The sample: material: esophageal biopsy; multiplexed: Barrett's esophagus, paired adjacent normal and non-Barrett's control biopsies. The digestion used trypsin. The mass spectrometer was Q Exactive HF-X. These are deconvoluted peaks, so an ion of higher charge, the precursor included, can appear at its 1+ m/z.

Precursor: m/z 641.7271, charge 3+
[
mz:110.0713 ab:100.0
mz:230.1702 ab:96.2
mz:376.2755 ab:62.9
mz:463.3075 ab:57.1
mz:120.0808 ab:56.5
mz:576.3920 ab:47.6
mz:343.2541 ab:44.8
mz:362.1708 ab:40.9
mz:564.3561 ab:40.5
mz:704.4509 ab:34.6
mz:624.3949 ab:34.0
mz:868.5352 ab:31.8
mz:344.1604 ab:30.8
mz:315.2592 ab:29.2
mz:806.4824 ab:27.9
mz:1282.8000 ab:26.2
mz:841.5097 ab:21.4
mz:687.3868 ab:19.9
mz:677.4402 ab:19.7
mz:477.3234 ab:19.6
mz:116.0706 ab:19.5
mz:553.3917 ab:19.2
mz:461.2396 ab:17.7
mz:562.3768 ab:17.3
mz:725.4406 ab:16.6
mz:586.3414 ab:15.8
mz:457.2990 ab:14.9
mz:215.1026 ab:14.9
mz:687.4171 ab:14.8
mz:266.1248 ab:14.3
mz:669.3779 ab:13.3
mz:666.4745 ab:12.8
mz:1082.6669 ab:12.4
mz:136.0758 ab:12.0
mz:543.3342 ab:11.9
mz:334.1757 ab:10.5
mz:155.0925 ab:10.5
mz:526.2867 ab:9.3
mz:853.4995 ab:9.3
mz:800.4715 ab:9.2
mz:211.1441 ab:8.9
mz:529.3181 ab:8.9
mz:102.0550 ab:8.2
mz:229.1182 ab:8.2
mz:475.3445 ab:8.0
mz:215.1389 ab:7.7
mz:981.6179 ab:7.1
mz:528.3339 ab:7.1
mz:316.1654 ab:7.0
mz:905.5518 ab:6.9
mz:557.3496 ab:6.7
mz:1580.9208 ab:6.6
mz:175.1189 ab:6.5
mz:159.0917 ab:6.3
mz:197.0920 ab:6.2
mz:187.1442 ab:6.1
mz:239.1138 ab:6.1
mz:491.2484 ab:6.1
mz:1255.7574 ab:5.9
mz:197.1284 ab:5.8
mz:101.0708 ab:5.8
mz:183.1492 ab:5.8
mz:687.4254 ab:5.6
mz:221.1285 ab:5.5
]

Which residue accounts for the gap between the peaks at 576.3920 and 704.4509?
A residue mass of 128.0586, that of glutamine (Q), matches the observed gap of 128.0589.

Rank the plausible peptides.
[+229.1629]-IPLLSDLTHQISK[+229.1629]
Confidence: 0.99

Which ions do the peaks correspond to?
110.0713: immonium H, 230.1702: tag ion, 376.2755: y1, 463.3075: y2, 576.3920: y3, 343.2541: b1, 704.4509: y4, 868.5352: b6, 315.2592: a1, 841.5097: y5, 553.3917: b3, 666.4745: b4, 1082.6669: b8, 526.2867: internal PLLSD, 981.6179: b7, 1580.9208: y12, 101.0708: immonium Q, 687.4254: y4-NH3

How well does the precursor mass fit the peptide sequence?
We calculate m/z 641.7275, so the error is -0.6 ppm.

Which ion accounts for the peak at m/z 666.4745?
What appears at m/z 666.4745 is b4, namely the first 4 residues (IPLL), charge 1+.